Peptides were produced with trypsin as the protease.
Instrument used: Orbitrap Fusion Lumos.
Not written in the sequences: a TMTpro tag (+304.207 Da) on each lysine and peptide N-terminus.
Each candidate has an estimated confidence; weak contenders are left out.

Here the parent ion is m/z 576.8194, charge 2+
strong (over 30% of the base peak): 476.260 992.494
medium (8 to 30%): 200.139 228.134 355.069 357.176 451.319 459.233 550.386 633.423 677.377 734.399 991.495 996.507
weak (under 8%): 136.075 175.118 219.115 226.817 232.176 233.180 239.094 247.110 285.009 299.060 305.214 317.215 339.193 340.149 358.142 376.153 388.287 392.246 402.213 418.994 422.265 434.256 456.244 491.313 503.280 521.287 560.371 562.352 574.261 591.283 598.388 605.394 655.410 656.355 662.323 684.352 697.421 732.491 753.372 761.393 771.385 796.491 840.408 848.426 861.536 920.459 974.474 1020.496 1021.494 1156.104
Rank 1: SVADGPFR
Est. probability: 99%
Alternatives: n/a
Chemical formula: C45[13C]7H82N12[15N]2O15
Calculated monoisotopic mass: 1151.6260 Da
Bond coverage: 6 of 7
Order not fixed by the main ion series: P6-F7
Peak assignments:
175.118	y1
476.260	y4
591.283	y5
662.323	y6
761.393	y7
392.246	b1
491.313	b2
562.352	b3
677.377	b4
734.399	b5
402.213	y3-NH3
459.233	y4-NH3
574.261	y5-NH3
305.214	cleaved tag